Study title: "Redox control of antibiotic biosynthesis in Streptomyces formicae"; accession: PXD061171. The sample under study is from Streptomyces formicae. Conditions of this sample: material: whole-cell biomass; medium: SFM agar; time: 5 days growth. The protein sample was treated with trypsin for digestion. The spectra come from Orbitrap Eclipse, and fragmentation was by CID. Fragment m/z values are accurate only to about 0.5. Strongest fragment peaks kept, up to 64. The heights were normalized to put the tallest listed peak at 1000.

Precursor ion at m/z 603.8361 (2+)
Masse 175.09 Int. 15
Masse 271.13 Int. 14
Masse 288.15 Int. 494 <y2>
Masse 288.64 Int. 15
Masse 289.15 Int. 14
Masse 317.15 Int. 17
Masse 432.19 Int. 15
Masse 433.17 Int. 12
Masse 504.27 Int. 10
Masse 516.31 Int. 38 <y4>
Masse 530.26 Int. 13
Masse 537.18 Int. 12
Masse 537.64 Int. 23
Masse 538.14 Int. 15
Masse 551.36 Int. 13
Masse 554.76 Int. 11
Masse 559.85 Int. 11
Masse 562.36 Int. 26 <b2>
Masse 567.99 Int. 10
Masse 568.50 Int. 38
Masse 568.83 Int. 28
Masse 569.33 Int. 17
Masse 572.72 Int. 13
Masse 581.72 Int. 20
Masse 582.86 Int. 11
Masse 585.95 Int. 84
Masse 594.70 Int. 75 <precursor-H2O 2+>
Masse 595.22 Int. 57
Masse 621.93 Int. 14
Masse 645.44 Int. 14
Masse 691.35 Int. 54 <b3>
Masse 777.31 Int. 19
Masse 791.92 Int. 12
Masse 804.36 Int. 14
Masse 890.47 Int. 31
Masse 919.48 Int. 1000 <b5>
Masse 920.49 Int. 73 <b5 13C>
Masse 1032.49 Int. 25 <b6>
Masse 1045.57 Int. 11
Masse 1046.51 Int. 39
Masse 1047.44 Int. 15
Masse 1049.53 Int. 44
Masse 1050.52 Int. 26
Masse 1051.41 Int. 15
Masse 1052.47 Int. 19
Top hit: (+304.21)-QEELDIR [0.99]
Elemental formula: C45[13C]7H88N12[15N]2O18
Theoretical neutral mass: 1205.6577 Da
Precursor mass error: -0.0 ppm
Intensity explained: 70%
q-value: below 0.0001
Precursor neutral mass: 1205.658 Da